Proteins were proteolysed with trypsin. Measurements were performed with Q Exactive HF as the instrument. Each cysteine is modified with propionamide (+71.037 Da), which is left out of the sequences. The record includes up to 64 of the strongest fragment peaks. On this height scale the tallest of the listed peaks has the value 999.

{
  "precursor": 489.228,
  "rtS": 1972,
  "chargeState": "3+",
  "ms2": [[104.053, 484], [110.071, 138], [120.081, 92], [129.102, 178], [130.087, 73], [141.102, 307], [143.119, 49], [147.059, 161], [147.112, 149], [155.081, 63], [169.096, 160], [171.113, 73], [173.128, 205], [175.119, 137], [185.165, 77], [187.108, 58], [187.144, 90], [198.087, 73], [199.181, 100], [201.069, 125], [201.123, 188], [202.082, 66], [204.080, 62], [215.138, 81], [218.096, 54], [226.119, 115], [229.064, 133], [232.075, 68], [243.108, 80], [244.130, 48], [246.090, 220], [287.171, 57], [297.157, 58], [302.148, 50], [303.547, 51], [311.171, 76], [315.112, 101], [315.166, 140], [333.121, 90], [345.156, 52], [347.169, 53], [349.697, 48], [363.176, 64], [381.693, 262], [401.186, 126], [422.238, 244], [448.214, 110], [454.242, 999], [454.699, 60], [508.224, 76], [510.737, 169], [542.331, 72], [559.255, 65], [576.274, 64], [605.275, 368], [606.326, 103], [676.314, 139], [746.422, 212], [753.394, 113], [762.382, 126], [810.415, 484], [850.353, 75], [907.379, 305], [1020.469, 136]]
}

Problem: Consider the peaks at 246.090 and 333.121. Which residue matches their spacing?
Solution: The gap equals 87.031 and corresponds to serine (S), which has a residue mass of 87.032.

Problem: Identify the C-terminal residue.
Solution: Serine, i.e. S.

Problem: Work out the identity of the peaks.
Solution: y2 at 243.108, y4 at 508.224, y5 at 605.275, y6 at 676.314, y7 at 850.353, y8 at 907.379, y9 at 1020.469, y9^2 at 510.737, b2 at 246.090, b3 at 333.121, b2-17 at 229.064, b3-18 at 315.112, a2 at 218.096, int. NSL at 315.166, int. LGC at 345.156, int. PHQ at 363.176, immonium M at 104.053, immonium H at 110.071

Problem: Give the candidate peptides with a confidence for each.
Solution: MNSLLGCAPHQHS
Reliability: 0.99

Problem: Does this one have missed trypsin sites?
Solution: No site was missed.

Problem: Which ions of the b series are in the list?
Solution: b2 and b3.

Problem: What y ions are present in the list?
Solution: y2, y4, y5, y6, y7, y8 and y9.